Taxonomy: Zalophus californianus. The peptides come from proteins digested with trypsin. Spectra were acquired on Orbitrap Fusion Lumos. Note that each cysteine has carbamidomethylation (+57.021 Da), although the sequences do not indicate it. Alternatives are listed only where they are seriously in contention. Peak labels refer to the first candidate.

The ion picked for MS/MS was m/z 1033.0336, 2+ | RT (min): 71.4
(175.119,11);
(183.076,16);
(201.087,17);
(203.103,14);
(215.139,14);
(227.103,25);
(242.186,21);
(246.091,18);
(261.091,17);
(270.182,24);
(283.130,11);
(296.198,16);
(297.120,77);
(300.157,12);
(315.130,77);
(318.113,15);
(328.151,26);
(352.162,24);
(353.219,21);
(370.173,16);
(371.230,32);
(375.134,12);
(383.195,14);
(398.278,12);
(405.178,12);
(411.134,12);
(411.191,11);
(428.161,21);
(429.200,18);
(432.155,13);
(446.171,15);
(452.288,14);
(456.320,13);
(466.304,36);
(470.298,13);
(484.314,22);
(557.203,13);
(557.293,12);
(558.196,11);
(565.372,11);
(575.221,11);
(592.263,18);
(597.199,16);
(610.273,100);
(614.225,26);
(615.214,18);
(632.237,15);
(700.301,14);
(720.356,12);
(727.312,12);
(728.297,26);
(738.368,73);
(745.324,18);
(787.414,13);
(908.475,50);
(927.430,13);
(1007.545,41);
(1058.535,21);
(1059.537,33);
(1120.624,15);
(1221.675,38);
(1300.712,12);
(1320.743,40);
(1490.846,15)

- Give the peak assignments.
  y2 = 283.130, y5 = 610.273, y6 = 738.368, y8 = 908.475, y9 = 1007.545, y10 = 1120.624, y11 = 1221.675, y12 = 1320.743, y14 = 1490.846, b2 = 201.087, b3 = 315.130, b4 = 446.171, b5 = 575.221, b6 = 632.237, b7 = 745.324, b10 = 1058.535, y5-H2O = 592.263, y6-H2O = 720.356, b2-H2O = 183.076, b3-H2O = 297.120, b4-H2O = 428.161, b5-H2O = 557.203, b6-H2O = 614.225, b6-NH3 = 615.214, b7-H2O = 727.312, b7-NH3 = 728.297, b9-H2O = 927.430, internal TT = 203.103, internal TI = 215.139, internal PE = 227.103, internal LK = 242.186, internal NM = 246.091, internal ME = 261.091, internal GIV = 270.182, internal EGI = 300.157, internal MEG = 318.113, internal PET = 328.151, internal GIVT = 371.230, internal NME = 375.134, internal VGLK = 398.278, internal PETT = 429.200, internal NMEG = 432.155

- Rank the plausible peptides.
  1) EANMEGIVTIVGLKPETTY, probability 99%